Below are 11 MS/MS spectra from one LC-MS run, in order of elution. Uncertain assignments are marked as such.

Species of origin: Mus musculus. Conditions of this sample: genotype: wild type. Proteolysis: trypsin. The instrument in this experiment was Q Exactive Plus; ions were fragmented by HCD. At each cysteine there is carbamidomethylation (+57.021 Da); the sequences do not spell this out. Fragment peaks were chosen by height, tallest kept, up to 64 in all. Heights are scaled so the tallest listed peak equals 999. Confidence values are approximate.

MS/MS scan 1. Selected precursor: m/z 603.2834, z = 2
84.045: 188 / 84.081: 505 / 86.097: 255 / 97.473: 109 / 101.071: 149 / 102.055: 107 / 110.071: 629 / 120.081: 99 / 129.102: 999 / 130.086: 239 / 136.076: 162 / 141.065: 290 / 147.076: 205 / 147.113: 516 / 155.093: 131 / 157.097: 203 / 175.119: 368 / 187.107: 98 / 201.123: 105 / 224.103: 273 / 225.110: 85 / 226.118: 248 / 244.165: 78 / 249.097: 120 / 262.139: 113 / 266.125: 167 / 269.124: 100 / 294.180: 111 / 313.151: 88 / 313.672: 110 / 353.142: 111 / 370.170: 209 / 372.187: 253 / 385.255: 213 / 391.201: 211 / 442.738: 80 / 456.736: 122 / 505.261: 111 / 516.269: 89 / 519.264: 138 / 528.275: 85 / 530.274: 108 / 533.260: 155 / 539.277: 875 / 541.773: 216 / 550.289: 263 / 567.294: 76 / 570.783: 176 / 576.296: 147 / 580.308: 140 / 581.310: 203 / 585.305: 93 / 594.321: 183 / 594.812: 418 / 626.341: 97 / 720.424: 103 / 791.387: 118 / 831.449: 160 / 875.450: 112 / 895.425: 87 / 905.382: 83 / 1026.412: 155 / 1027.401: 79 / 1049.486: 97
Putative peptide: GVEESQAAASEK
Confidence: high, 90%
Explained intensity: 26%
Source protein: Protein TMED8 (Tmed8, Q3UHI4)
Annotated peaks: 84.05 -> immonium E-H2O, 84.08 -> immonium K-NH3, 101.07 -> immonium Q, 102.06 -> immonium E, 129.10 -> a(2)+, 130.09 -> y(1)-NH3+, 147.11 -> y(1)+, 157.10 -> b(2)+, 505.26 -> y(5)+, 576.30 -> y(6)+, 791.39 -> y(8)+

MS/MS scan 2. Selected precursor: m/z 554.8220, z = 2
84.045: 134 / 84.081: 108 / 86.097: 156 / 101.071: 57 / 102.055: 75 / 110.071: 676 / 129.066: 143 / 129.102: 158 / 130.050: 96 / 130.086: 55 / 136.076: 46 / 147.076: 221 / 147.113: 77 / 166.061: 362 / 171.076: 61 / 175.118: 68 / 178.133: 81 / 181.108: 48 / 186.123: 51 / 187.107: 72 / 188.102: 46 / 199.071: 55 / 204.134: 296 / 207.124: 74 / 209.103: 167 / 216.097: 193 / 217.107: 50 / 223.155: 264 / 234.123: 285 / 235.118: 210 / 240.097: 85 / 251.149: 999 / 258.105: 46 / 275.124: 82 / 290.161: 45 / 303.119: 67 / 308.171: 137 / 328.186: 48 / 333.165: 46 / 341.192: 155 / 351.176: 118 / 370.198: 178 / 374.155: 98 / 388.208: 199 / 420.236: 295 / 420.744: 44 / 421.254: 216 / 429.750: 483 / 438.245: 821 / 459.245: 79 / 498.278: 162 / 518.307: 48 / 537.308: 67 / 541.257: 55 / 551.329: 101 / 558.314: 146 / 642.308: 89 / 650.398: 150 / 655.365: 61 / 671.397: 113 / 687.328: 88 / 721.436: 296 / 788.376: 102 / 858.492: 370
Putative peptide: QMKAVFRTK
Confidence: high, 90%
Explained intensity: 15%
Source protein: Mitochondrial amidoxime-reducing component 1 (Mtarc1, Q9CW42)
Annotated peaks: 84.05 -> immonium Q-NH3, 84.08 -> immonium K-NH3, 101.07 -> a(1)+, 129.10 -> y(1)-H2O+, 130.09 -> y(1)-NH3+, 147.11 -> y(1)+, 388.21 -> b(3)+, 459.25 -> b(4)+, 551.33 -> y(4)+, 558.31 -> b(5)+, 650.40 -> y(5)+, 721.44 -> y(6)+

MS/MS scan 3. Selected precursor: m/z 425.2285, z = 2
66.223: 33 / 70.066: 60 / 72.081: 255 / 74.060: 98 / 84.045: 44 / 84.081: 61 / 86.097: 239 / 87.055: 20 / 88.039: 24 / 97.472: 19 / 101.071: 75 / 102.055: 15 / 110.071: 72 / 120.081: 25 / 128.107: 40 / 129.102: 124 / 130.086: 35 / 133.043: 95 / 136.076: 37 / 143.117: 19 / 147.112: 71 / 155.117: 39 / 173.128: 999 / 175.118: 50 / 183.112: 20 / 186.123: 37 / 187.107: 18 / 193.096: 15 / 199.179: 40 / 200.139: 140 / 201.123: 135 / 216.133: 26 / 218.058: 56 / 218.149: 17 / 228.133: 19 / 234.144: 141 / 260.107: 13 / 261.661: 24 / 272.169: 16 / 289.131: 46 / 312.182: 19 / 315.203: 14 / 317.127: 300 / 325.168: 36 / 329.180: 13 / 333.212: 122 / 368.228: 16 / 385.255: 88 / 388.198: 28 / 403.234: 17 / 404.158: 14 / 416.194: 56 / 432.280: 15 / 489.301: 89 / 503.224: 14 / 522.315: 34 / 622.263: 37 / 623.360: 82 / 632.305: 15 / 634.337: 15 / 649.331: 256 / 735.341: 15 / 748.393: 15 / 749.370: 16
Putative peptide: TVCGVVSK
Confidence: very high, 99%
Explained intensity: 66%
Source protein: Hexokinase-1 (Hk1, P17710)
Annotated peaks: 72.08 -> immonium V, 74.06 -> a(1)+, 84.08 -> immonium K-NH3, 129.10 -> y(1)-H2O+, 130.09 -> y(1)-NH3+, 133.04 -> immonium C(cam), 147.11 -> y(1)+, 173.13 -> a(2)+, 183.11 -> b(2)-H2O+, 187.11 -> int VS, 201.12 -> b(2)+, 216.13 -> y(2)-H2O+, 218.06 -> int CG, 234.14 -> y(2)+, 260.11 -> int VC, 315.20 -> y(3)-H2O+, 317.13 -> int VCG, 325.17 -> y(6)++, 333.21 -> y(3)+, 416.19 -> int VCGV, 432.28 -> y(4)+, 489.30 -> y(5)+, 632.31 -> y(6)-NH3+, 649.33 -> y(6)+, 748.39 -> y(7)+

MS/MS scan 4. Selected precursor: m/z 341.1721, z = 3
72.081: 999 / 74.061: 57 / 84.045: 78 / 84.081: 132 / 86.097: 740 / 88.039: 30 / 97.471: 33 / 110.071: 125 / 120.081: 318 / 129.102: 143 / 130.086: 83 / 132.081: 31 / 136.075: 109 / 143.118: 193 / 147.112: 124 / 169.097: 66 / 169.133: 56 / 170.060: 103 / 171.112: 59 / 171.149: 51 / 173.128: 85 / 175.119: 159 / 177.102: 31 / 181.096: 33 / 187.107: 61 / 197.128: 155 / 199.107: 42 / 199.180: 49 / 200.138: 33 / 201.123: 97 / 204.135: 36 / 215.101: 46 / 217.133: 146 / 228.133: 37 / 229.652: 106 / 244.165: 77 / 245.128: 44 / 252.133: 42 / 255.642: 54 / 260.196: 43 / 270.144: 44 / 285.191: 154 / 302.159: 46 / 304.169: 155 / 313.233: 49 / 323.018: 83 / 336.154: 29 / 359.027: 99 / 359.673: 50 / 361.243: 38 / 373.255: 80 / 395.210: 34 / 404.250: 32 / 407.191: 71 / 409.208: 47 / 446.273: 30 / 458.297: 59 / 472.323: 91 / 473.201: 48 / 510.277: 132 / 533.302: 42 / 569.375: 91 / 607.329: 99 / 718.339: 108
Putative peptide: FVGDADLER
Confidence: low, 40%
Annotated peaks: 72.08 -> immonium V, 84.05 -> immonium E-H2O, 86.10 -> immonium L/I, 88.04 -> immonium D, 120.08 -> immonium F, 175.12 -> y(1)+, 302.16 -> y(5)++, 304.17 -> b(3)+, 359.67 -> y(6)++, 718.34 -> b(7)+

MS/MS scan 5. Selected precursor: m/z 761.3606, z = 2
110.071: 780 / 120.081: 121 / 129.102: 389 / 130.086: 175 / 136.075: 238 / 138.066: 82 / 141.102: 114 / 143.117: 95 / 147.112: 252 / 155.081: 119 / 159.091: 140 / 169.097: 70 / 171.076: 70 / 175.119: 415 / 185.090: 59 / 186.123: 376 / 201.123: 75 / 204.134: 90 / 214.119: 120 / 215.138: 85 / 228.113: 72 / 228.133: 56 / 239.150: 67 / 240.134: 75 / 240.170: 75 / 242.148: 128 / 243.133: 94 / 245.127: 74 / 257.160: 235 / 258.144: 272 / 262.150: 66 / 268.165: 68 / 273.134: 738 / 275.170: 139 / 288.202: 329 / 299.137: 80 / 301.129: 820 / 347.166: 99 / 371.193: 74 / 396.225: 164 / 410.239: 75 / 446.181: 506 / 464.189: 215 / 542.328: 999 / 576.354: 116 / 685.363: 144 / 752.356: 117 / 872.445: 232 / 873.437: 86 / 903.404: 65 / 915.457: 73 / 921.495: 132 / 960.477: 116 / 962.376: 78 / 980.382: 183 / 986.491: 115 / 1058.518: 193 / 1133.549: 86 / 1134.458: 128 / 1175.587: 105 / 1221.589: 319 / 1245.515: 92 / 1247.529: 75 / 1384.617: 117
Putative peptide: HYYWGGSEPGIQK
Confidence: very high, 99%
Explained intensity: 65%
Source protein: Contactin-associated protein-like 2 (Cntnap2, Q9CPW0)
Annotated peaks: 110.07 -> immonium H, 129.10 -> y(1)-H2O+, 130.09 -> y(1)-NH3+, 136.08 -> immonium Y, 147.11 -> y(1)+, 155.08 -> int PG, 159.09 -> immonium W, 242.15 -> int IQ, 257.16 -> y(2)-H2O+, 258.14 -> y(2)-NH3+, 268.17 -> int PGI, 273.13 -> a(2)+, 275.17 -> y(2)+, 301.13 -> b(2)+, 371.19 -> y(7)-NH3++, 396.23 -> int PGIQ, 446.18 -> b(3)-H2O+, 464.19 -> b(3)+, 542.33 -> y(5)+, 752.36 -> parent-H2O++, 872.45 -> y(9)+, 962.38 -> b(8)-H2O+, 980.38 -> b(8)+, 1058.52 -> y(10)+, 1134.46 -> b(10)+, 1221.59 -> y(11)+, 1247.53 -> b(11)+

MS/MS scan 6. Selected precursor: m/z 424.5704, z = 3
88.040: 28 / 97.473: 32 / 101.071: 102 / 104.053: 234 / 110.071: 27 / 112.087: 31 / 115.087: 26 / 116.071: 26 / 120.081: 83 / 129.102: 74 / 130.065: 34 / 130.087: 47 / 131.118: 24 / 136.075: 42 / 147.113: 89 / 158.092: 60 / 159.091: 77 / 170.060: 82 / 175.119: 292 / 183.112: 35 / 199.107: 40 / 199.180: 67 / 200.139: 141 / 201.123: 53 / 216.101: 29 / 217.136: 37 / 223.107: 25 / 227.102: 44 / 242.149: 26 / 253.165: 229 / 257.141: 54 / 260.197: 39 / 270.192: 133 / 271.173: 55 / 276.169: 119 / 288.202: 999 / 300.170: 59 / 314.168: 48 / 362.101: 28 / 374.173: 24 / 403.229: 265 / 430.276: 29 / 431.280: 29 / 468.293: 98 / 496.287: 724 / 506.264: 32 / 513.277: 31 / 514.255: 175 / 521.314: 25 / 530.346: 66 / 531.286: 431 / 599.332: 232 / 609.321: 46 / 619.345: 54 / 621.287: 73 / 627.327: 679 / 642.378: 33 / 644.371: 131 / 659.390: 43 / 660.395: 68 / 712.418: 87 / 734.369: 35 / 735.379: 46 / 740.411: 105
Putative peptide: LRPEMLQDLR with an M+1 precursor
Confidence: high, 90%
Alternative assignments: QLDRNLTFHK - very low, 5%
Explained intensity: 75%
Annotated peaks, assuming the first: 88.04 -> immonium D, 101.07 -> immonium Q, 104.05 -> immonium M, 112.09 -> immonium R-NH3, 158.09 -> y(1)-NH3+, 175.12 -> y(1)+, 199.11 -> int PE-CO, 227.10 -> int PE, 242.15 -> int LQ, 253.17 -> b(2)-NH3+, 257.14 -> y(4)-H2O++, 270.19 -> b(2)+, 271.17 -> y(2)-NH3+, 288.20 -> y(2)+, 314.17 -> b(5)++, 374.17 -> int EML, 403.23 -> y(3)+, 468.29 -> a(4)+, 496.29 -> b(4)+, 513.28 -> y(4)-H2O+, 514.26 -> y(4)-NH3+, 531.29 -> y(4)+, 599.33 -> a(5)+, 609.32 -> b(5)-H2O+, 627.33 -> b(5)+, 644.37 -> y(5)+, 712.42 -> a(6)+, 740.41 -> b(6)+

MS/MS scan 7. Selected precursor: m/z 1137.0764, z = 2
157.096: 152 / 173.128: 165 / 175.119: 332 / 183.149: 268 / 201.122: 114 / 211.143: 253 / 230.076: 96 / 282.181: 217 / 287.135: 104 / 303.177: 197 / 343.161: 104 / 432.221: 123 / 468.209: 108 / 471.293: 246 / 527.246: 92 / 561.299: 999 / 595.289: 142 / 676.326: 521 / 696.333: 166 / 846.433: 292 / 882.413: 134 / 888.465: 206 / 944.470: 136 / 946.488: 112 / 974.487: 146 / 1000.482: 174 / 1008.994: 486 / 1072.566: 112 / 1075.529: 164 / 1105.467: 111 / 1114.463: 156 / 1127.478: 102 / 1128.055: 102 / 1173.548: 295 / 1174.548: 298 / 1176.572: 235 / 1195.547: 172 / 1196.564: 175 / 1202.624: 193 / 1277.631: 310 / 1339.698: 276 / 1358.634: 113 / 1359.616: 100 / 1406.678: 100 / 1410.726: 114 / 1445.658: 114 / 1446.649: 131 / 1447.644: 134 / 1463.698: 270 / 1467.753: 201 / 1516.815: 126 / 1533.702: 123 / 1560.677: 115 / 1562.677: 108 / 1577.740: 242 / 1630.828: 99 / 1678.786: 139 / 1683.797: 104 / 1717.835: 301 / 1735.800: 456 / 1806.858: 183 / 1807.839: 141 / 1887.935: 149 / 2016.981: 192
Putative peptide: ASGAVGLSYGAHSNLCVNQIVR
Confidence: very high, 99%
Explained intensity: 19%
Source protein: Isovaleryl-CoA dehydrogenase, mitochondrial (Ivd, Q9JHI5)
Annotated peaks: 175.12 -> y(1)+, 287.14 -> b(4)+, 888.47 -> y(7)+, 944.47 -> y(17)++, 1000.48 -> b(20)++, 1128.06 -> parent-H2O++, 1202.62 -> y(10)+, 1339.70 -> y(11)+, 1410.73 -> y(12)+, 1467.75 -> y(13)+, 1630.83 -> y(14)+, 1717.84 -> y(15)+, 1887.94 -> y(17)+

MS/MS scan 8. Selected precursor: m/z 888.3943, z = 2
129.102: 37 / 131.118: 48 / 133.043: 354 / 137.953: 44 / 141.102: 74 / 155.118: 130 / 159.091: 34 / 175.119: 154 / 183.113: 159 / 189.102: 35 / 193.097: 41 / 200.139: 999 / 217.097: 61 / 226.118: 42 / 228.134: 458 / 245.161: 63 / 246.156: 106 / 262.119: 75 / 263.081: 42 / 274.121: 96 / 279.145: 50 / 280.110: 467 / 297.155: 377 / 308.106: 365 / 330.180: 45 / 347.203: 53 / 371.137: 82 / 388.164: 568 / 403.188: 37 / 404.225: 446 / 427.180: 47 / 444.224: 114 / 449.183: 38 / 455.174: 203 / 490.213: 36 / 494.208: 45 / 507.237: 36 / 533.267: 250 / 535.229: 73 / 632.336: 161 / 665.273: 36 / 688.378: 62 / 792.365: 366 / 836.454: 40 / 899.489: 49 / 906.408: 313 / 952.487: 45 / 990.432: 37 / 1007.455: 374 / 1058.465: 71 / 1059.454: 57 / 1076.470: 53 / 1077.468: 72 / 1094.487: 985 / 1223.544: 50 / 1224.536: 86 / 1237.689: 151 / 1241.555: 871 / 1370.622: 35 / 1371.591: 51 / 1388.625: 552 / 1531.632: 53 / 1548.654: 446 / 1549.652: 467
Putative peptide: NICFFSTNCVEGTAR
Confidence: very high, 99%
Explained intensity: 82%
Source protein: Sodium/potassium-transporting ATPase subunit alpha-2 (Atp1a2, Q6PIE5)
Annotated peaks: 133.04 -> immonium C(cam), 175.12 -> y(1)+, 200.14 -> a(2)+, 228.13 -> b(2)+, 246.16 -> y(2)+, 274.12 -> int IC, 280.11 -> int CF-CO, 308.11 -> int CF, 330.18 -> y(3)-NH3+, 347.20 -> y(3)+, 371.14 -> b(3)-NH3+, 388.16 -> b(3)+, 404.23 -> y(4)+, 455.17 -> int CFF, 507.24 -> a(4)+, 533.27 -> y(5)+, 535.23 -> b(4)+, 632.34 -> y(6)+, 665.27 -> b(5)-NH3+, 792.37 -> y(7)+, 906.41 -> y(8)+, 990.43 -> y(9)-NH3+, 1007.46 -> y(9)+, 1076.47 -> y(10)-H2O+, 1077.47 -> y(10)-NH3+, 1094.49 -> y(10)+, 1223.54 -> y(11)-H2O+, 1224.54 -> y(11)-NH3+, 1241.56 -> y(11)+, 1370.62 -> y(12)-H2O+, 1371.59 -> y(12)-NH3+, 1388.63 -> y(12)+, 1531.63 -> y(13)-NH3+, 1548.65 -> y(13)+, 1549.65 -> y(13)+ isotope

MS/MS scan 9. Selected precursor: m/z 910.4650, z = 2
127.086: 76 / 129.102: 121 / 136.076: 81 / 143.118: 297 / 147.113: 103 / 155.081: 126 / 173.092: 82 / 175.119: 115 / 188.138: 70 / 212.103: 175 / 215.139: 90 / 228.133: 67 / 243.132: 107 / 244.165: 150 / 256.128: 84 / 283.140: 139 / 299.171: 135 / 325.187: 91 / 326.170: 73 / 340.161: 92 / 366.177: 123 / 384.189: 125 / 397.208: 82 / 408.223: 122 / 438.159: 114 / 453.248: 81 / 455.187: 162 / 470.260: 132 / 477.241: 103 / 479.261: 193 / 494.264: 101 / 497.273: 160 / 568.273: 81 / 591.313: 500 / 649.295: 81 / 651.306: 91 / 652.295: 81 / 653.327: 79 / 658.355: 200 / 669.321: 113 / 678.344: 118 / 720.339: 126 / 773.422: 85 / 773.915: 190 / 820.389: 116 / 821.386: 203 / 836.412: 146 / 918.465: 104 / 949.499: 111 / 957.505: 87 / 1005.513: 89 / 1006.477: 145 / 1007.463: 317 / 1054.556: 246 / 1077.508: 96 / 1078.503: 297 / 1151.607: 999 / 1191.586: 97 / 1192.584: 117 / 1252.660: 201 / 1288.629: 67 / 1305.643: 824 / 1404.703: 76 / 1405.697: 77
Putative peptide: GATATLPCVLGTSPPSYK
Confidence: high, 90%
Explained intensity: 30%
Source protein: Hyaluronan and proteoglycan link protein 2 (Hapln2, Q9ESM3)
Annotated peaks: 129.10 -> y(1)-H2O+, 136.08 -> immonium Y, 147.11 -> y(1)+, 212.10 -> b(3)-H2O+, 283.14 -> b(4)-H2O+, 384.19 -> b(5)-H2O+, 397.21 -> y(3)+, 494.26 -> y(4)+, 497.27 -> b(6)-H2O+, 591.31 -> y(5)+, 653.33 -> y(12)++, 678.34 -> y(6)+, 836.41 -> y(8)+, 949.50 -> y(9)+, 1288.63 -> y(12)-NH3+, 1305.64 -> y(12)+
Likely co-fragmented peptide: DGPNALTPPPTTPEWVK (2+), giving 455.19 -> b(5)+, 568.27 -> b(6)+, 658.36 -> y(5)+, 669.32 -> b(7)+, 957.51 -> y(8)+, 1054.56 -> y(9)+, 1151.61 -> y(10)+, 1252.66 -> y(11)+

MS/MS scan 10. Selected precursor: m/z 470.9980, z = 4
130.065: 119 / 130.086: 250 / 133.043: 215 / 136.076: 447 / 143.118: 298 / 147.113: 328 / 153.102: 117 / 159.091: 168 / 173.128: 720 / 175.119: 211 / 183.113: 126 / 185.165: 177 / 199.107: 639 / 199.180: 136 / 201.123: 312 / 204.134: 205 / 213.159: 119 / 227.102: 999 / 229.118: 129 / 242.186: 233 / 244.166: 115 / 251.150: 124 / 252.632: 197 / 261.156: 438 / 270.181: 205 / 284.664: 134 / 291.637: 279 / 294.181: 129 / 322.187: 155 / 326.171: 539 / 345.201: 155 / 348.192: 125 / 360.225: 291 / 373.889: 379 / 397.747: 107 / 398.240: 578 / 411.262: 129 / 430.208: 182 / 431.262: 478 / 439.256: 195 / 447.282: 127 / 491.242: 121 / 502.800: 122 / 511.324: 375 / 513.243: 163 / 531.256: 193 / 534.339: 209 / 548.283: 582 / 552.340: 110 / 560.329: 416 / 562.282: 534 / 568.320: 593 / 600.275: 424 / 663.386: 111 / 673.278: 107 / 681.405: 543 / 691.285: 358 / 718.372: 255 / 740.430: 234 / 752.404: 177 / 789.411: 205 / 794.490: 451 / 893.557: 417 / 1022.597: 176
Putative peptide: KWDTCAPEVILHAVGGK
Confidence: very high, 99%
Explained intensity: 44%
Source protein: 3'(2'),5'-bisphosphate nucleotidase 1 (Bpnt1, Q9Z0S1)
Annotated peaks: 130.09 -> y(1)-NH3+, 133.04 -> immonium C(cam), 147.11 -> y(1)+, 159.09 -> immonium W, 204.13 -> y(2)+, 261.16 -> y(3)+, 284.66 -> y(6)++, 322.19 -> int LHA, 326.17 -> int PEV, 360.23 -> y(4)+, 373.89 -> y(11)+++, 397.75 -> y(8)++, 430.21 -> b(3)+, 431.26 -> y(5)+, 439.26 -> int PEVI, 447.28 -> y(9)++, 502.80 -> y(10)-H2O++, 513.24 -> b(4)-H2O+, 531.26 -> b(4)+, 552.34 -> int PEVIL, 560.33 -> y(11)++, 568.32 -> y(6)+, 673.28 -> b(5)-H2O+, 681.41 -> y(7)+, 691.29 -> b(5)+, 794.49 -> y(8)+, 893.56 -> y(9)+, 1022.60 -> y(10)+

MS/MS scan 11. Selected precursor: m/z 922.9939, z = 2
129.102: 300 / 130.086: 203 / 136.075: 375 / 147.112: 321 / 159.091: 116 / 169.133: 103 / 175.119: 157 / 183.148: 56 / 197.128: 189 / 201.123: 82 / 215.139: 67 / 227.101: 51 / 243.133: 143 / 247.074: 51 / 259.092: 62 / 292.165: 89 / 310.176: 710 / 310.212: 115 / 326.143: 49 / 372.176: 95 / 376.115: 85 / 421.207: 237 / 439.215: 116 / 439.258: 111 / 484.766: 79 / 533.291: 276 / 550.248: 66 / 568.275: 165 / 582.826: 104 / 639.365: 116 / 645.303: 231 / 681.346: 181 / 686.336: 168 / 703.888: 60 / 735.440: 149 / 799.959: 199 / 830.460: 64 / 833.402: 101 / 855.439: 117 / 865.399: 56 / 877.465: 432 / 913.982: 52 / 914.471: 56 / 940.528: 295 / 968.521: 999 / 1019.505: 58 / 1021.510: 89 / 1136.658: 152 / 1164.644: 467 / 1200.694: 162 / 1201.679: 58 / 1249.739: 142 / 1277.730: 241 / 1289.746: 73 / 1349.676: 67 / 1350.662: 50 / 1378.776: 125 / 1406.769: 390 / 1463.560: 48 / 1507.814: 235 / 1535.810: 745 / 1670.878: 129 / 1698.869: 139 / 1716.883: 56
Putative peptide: MDELRPLIPVLEEYK
Confidence: very high, 99%
Explained intensity: 84%
Source protein: Noelin (Olfm1, O88998)
Annotated peaks: 129.10 -> y(1)-H2O+, 130.09 -> y(1)-NH3+, 136.08 -> immonium Y, 147.11 -> y(1)+, 169.13 -> int PV-CO, 197.13 -> int PV, 215.14 -> int EL-CO, 243.13 -> int EL, 247.07 -> b(2)+, 259.09 -> int EE, 292.17 -> y(2)-H2O+, 310.18 -> y(2)+, 310.21 -> int IPV, 372.18 -> int LEE, 376.12 -> b(3)+, 421.21 -> y(3)-H2O+, 439.22 -> y(3)+, 439.26 -> int PVLE, 484.77 -> b(8)++, 533.29 -> b(9)++, 550.25 -> y(4)-H2O+, 582.83 -> b(10)++, 639.37 -> b(11)++, 645.30 -> b(5)+, 681.35 -> y(5)+, 703.89 -> b(12)++, 735.44 -> y(12)++, 799.96 -> y(13)++, 855.44 -> b(7)+, 877.47 -> y(7)+, 913.98 -> parent-H2O++, 940.53 -> a(8)+, 968.52 -> b(8)+, 1164.64 -> b(10)+, 1200.69 -> y(10)+, 1249.74 -> a(11)+, 1277.73 -> b(11)+, 1378.78 -> a(12)+, 1406.77 -> b(12)+, 1507.81 -> a(13)+, 1535.81 -> b(13)+, 1670.88 -> a(14)+, 1698.87 -> b(14)+